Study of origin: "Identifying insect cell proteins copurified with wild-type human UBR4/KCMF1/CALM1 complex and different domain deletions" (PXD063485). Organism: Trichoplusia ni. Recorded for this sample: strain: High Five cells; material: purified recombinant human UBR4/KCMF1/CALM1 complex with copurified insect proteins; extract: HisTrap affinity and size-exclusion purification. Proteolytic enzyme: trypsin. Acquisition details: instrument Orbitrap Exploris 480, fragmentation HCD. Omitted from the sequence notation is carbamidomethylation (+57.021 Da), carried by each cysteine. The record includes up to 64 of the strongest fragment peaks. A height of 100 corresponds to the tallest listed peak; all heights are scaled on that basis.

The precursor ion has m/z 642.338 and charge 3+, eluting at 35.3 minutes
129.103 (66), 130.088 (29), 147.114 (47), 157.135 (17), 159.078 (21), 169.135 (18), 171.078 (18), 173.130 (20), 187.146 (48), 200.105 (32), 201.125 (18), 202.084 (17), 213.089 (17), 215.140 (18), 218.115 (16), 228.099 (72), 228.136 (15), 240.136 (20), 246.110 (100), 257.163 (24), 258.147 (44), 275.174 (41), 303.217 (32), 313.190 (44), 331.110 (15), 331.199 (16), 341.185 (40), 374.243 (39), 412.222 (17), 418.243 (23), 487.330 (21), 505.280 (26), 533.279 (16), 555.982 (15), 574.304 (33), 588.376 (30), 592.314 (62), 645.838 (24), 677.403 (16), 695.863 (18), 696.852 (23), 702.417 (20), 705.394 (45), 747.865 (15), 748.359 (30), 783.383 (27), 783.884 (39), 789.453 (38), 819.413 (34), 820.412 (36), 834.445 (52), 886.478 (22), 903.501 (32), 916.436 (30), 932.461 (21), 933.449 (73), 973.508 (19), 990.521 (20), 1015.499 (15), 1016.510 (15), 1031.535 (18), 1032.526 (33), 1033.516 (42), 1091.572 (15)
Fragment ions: y1-18 (129.10) | y1-17 (130.09) | y1 (147.11) | y2-18 (257.16) | y2-17 (258.15) | y2 (275.17) | b4-17 (341.19) | y3 (374.24) | y4 (487.33) | b5 (505.28) | b6-18 (574.30) | y5 (588.38) | b6 (592.31) | a7 (677.40) | y6 (702.42) | b7 (705.39) | y7 (789.45) | b8 (834.45) | y8-17 (886.48) | y8 (903.50) | y9-17 (973.51) | y9 (990.52) | y10 (1091.57)
Proposed sequence: KTGAFSIETSNSNTLVQK, probability 99%
Mods: none
Elemental formula: C82H137N23O30
Explained intensity: 41%
Backbone bonds with an ion: 13 of 17
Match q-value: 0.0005
Species: Trichoplusia ni